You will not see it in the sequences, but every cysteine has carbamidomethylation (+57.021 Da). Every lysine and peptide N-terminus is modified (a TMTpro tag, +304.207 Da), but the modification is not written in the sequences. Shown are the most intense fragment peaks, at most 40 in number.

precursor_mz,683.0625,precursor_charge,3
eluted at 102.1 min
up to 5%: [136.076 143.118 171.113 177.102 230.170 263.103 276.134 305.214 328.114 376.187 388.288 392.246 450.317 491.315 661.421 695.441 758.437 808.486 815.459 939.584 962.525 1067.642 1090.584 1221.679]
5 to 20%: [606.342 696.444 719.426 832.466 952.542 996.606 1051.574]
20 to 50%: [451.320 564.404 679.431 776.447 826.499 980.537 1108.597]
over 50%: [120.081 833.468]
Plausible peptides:
1) SVDLGGFAGLFDLK - 0.99
Formula: C83[13C]14H153N17[15N]4O26
Calculated monoisotopic mass: 2046.1647 Da
Precursor error: +0.5 ppm
Protein: Trifunctional purine biosynthetic protein adenosine-3 (Gart, A6JLG8)
Observed mass: 2046.166 Da
Order not fixed by the main ion series: none
Peak assignments: {"imm F": 120.08, "internal LG-CO": 143.12, "internal LG": 171.11, "internal FD": 263.10, "internal GFA": 276.13, "intact tag": 305.21, "internal LFD": 376.19, "b1+": 392.25, "y1+": 451.32, "b2+": 491.32, "y2+": 564.40, "b3+": 606.34, "y3-H2O+": 661.42, "y3+": 679.43, "b4+": 719.43, "b5-H2O+": 758.44, "b5+": 776.45, "y4-H2O+": 808.49, "b6-H2O+": 815.46, "y4+": 826.50, "b6+": 833.47, "y5+": 939.58, "a7+": 952.54, "b7-H2O+": 962.53, "b7+": 980.54, "y6+": 996.61, "b8+": 1051.57, "y7+": 1067.64, "b9-H2O+": 1090.58, "b9+": 1108.60, "b10+": 1221.68}

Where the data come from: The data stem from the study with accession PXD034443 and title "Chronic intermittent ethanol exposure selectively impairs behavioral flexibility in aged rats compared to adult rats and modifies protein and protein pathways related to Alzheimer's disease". The biological material was derived from Rattus norvegicus. Peptides were produced with trypsin as the protease. The instrument was Q Exactive HF.